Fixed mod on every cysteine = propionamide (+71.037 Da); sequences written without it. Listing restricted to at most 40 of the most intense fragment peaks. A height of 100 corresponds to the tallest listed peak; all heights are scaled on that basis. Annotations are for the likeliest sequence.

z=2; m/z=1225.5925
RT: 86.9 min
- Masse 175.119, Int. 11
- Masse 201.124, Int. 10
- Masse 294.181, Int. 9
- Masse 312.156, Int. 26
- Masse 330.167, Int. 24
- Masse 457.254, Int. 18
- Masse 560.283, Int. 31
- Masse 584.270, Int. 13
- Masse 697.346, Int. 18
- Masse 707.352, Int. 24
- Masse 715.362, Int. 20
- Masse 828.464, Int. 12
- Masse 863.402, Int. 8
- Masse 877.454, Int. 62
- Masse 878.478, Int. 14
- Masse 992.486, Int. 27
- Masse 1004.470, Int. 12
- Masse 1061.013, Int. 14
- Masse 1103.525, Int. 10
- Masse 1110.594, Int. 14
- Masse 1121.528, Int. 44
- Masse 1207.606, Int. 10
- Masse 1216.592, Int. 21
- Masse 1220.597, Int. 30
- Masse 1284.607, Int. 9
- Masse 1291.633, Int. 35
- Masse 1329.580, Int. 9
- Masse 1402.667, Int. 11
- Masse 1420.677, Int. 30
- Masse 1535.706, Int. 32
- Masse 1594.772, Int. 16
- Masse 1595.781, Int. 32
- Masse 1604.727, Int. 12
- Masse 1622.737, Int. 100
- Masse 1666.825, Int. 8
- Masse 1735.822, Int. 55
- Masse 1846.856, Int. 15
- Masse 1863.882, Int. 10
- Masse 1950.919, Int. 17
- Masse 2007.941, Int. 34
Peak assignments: b2 at 201.12, y2 at 294.18, b3-H2O at 312.16, b3 at 330.17, y4 at 560.28, b7-H2O at 697.35, y5 at 707.35, b7 at 715.36, y7 at 877.45, y8 at 992.49, y18(2+) at 1004.47, y19(2+) at 1061.01, y9-H2O at 1103.53, y9 at 1121.53, prec-H2O(2+) at 1216.59, y10 at 1220.60, y11 at 1291.63, y12-H2O at 1402.67, y12 at 1420.68, y13 at 1535.71, y14-H2O at 1604.73, y14 at 1622.74, y15 at 1735.82, y16-NH3 at 1846.86, y16 at 1863.88, y17 at 1950.92, y18 at 2007.94
Proposed sequence: ISELGSQLSDEAVEDGLFHEFK (secure)
Modified residues: none; Molecular formula: C108H164N26O39; Calculated mass: 2449.1649 Da; Cleavages seen: 17 of 21; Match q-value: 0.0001; Protein match: RNA-binding protein 15 (RBM15, Q96T37); Taxon: Homo sapiens; Measured neutral mass: 2449.170 Da; Order not fixed by the main ion series: I1-S2, G16-L17, H19-E20, F21-K22

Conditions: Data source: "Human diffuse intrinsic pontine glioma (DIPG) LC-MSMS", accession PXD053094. Sample source (organism): Homo sapiens. Sample conditions: material: anti-Flag immunoprecipitate from whole-cell lysate; extract: Flag affinity pull-down, SDS-PAGE gel bands. Proteolysis: trypsin. The spectra come from Q Exactive HF, and fragmentation was by HCD.